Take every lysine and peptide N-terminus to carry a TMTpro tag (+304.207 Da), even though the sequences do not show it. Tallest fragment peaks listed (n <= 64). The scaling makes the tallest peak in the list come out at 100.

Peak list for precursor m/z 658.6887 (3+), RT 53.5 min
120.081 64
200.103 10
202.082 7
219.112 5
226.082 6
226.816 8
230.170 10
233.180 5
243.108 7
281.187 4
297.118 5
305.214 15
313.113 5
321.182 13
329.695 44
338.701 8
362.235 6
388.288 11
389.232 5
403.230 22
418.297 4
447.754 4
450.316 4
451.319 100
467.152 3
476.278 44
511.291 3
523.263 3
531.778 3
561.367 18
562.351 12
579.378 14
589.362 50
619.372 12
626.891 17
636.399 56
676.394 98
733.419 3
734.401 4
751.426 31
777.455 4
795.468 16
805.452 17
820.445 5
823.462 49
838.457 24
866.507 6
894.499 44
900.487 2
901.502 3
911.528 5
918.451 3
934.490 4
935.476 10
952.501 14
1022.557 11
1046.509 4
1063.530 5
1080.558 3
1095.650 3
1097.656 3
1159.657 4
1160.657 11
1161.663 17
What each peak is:
F immonium 120.081
int(AQ) 200.103
int(NS) 202.082
int(FA) 219.112
int(QN) 243.108
intact tag 305.214
b1 362.235
y1 451.319
b2 476.278
y7-18^2 531.778
a3 561.367
y2-17 562.351
y2 579.378
b3 589.362
y3-17 619.372
y3 636.399
b4 676.394
y4-18 733.419
y4-17 734.401
y4 751.426
a5 795.468
b5-18 805.452
y5-18 820.445
b5 823.462
y5 838.457
a6 866.507
b6 894.499
y6-18 934.490
y6-17 935.476
y6 952.501
b7 1022.557
y7-17 1063.530
y7 1080.558
Sequence: GNLSFAQNSDGQK, probability 99%
Modifications: only the fixed ones
Theoretical neutral mass: 1973.0463 Da
Explained intensity: 76%
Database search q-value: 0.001
Protein: Similar to cell wall-associated protein wapA (Bd0109, Q6MRH5)
Organism: Bdellovibrio bacteriovorus
Precursor neutral mass: 1973.044 Da
Order not fixed by the main ion series: none

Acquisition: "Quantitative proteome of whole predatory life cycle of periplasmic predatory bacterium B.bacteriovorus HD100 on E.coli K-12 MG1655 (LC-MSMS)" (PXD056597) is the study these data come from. Sample from Bdellovibrio bacteriovorus HD100. Sample conditions: strain: HD100 and K-12 MG1655; material: cell pellet; genotype: wild type; medium: Ca/HEPES buffer. Digestion was done with trypsin. Spectra from Orbitrap Fusion Lumos.